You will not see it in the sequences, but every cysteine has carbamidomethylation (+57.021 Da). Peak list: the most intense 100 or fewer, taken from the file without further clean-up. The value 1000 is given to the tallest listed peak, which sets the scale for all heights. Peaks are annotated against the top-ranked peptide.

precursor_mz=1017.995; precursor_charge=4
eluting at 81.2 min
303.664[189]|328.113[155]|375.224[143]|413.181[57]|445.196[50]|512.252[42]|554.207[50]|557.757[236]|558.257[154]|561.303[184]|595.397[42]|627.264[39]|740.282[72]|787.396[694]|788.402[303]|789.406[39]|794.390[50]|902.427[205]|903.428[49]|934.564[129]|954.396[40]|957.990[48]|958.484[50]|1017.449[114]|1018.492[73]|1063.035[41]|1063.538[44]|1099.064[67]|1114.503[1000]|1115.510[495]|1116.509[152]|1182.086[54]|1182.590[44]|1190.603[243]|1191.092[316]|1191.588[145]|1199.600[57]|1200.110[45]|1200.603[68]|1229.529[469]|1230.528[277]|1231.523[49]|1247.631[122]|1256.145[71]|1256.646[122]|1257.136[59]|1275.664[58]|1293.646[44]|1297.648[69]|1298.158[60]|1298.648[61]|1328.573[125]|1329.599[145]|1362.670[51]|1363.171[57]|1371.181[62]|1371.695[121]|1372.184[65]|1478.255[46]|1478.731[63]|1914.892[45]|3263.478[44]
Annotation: 328.11 DPD internal | 375.22 y3 | 413.18 PEW internal | 512.25 PEWV internal | 554.21 PDDPE internal | 557.76 y9++ | 558.26 y9++ M+1 | 561.30 y4 | 595.40 b5 | 740.28 PDDPEW internal | 787.40 y6 | 788.40 y6 M+1 | 789.41 y6 M+2 | 902.43 y7 | 903.43 y7 M+1 | 934.56 b8 | 957.99 b16++ | 958.48 b16++ M+1 | 1063.04 b18++ | 1063.54 b18++ M+1 | 1114.50 y9 | 1115.51 y9 M+1 | 1116.51 y9 M+2 | 1190.60 b21-H2O++ | 1199.60 b21++ | 1200.11 b21++ M+1 | 1200.60 b21++ M+2 | 1229.53 y10 | 1230.53 y10 M+1 | 1231.52 y10 M+2 | 1247.63 b22-NH3++ | 1256.15 b22++ | 1256.65 b22++ M+1 | 1297.65 b23-H2O++ | 1298.16 b23-H2O++ M+1 | 1328.57 y11 | 1362.67 b24-NH3++ | 1363.17 b24-NH3++ M+1 | 1371.18 b24++ | 1478.26 b26++
Putative peptide: LQKPKPIEPEDLDCNHPIATTITEVDPDDPEWVEK
Estimated confidence: fairly high, 90%
Runners-up: none close
Mods: only the fixed ones
Formula: C179H278N44O62S
Calculated mass: 4067.9674 Da
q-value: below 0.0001
Organism: Streptococcus mutans
Measured neutral mass: 4067.951 Da
Residues the ladder does not order: L1-K5, P6-E8, P9-H16, P17-I18, A19-T21, T23-E24, P27-D28, P30-E31, V33-K35

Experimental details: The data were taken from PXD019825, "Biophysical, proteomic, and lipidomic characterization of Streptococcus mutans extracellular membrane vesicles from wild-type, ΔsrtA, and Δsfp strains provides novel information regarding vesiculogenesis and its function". Taxonomy: Streptococcus mutans serotype C. Recorded for this sample: material: cytoplasmic membrane; medium: Terleckyj defined medium; genotype: wild type. Proteins were digested with trypsin. Which instrument? Q Exactive HF.